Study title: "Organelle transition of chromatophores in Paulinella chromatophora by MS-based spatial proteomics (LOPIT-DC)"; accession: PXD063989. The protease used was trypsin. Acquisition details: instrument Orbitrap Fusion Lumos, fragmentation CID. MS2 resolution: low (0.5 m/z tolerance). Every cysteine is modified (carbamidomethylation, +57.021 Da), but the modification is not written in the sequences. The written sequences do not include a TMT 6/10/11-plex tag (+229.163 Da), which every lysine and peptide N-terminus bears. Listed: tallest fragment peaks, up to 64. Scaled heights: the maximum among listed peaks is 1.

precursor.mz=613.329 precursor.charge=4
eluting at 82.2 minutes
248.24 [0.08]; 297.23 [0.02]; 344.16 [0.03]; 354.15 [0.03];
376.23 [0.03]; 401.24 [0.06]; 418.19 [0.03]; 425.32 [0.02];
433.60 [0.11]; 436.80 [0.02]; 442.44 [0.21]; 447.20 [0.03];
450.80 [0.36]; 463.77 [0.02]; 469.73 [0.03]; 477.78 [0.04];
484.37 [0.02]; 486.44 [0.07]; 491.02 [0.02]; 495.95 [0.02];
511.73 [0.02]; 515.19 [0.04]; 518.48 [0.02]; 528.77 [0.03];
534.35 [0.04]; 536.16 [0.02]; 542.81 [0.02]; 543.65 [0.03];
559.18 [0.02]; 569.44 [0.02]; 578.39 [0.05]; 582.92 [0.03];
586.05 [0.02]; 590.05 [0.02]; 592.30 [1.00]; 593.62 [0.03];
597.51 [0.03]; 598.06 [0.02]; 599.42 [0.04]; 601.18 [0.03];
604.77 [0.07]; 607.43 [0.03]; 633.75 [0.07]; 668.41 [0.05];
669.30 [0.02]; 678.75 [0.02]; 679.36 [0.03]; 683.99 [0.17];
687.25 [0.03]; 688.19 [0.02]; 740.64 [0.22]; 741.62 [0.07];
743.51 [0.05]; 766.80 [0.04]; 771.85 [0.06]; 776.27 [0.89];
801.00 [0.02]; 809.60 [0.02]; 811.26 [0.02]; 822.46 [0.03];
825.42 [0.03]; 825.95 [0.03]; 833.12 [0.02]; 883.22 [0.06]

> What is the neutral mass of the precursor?
It comes to 2449.287 Da, via (m/z − 1.00728) × 4.

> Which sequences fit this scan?
  NSAGQNVALTAEVQQLLGDHR (confidence 99%)

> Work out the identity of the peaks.
683.99 [y12++]; 740.64 [y13++]; 776.27 [y14++]; 344.16 [b1+]; 559.18 [b4+]; 687.25 [b5+]

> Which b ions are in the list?
b1, b4 and b5.